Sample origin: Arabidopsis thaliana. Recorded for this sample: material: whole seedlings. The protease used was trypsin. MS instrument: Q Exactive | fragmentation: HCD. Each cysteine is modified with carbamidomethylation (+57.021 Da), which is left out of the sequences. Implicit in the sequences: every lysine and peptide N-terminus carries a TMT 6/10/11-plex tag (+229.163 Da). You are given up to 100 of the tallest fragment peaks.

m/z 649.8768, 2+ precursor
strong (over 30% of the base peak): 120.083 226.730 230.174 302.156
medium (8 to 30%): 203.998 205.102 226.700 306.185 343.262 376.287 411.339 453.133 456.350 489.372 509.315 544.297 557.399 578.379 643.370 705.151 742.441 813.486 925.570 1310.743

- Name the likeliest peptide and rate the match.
  ANEVVAALPW 0.99

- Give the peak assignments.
  205.102 (y1) | 302.156 (y2) | 544.297 (b3) | 643.370 (b4) | 742.441 (b5) | 813.486 (b6) | 230.174 (intact tag)

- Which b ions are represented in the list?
  b3, b4, b5 and b6.

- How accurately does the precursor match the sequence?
  Taking 649.8689 as the calculated m/z, the error equals +12.1 ppm.

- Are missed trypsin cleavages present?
  No missed sites.